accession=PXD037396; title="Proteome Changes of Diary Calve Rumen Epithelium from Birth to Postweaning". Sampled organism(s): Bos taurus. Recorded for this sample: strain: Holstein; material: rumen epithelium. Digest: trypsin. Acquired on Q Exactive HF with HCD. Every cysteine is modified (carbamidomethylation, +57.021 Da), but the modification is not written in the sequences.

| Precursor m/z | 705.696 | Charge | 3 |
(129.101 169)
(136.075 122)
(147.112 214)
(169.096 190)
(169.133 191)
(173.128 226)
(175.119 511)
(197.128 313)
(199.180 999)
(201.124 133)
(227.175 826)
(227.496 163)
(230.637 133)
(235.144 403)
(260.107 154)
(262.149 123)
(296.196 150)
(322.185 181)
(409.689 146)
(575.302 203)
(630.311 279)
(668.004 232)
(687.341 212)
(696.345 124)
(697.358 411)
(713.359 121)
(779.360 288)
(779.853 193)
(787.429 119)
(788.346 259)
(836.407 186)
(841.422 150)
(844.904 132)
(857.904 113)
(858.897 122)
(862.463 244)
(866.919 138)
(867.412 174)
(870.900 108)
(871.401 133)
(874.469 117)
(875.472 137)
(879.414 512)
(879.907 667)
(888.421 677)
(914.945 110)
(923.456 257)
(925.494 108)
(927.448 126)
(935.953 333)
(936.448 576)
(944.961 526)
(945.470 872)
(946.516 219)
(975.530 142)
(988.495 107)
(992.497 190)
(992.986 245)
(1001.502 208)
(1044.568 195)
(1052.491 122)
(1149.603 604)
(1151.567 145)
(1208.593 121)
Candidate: ILISLATGNREEGGEDRER (confidence 90%)
Molecular formula: C86H147N29O33
Explained intensity: 54%
Protein match: Annexin A6 (ANXA6, P79134)
Position in protein: 500-518
Order taken from the database: L5-E12, G13-D16, R17-E18
Annotated peaks: 199.180 -> a2; 945.470 -> y17++ 13C; 227.175 -> b2; 888.421 -> y16++; 879.907 -> y16-NH3++; 936.448 -> y17-NH3++; 944.961 -> y17++; 879.414 -> y16-H2O++; 175.119 -> y1; 935.953 -> y17-H2O++; 779.360 -> y14-H2O++; 630.311 -> y17+++; 992.986 -> y18-NH3++; 668.004 -> y18+++; 173.128 -> int IS-CO; 1001.502 -> y18++; 779.853 -> y14-NH3++; 992.497 -> y18-H2O++; 409.689 -> y7++; 230.637 -> y3++; 201.124 -> int IS; 844.904 -> y15++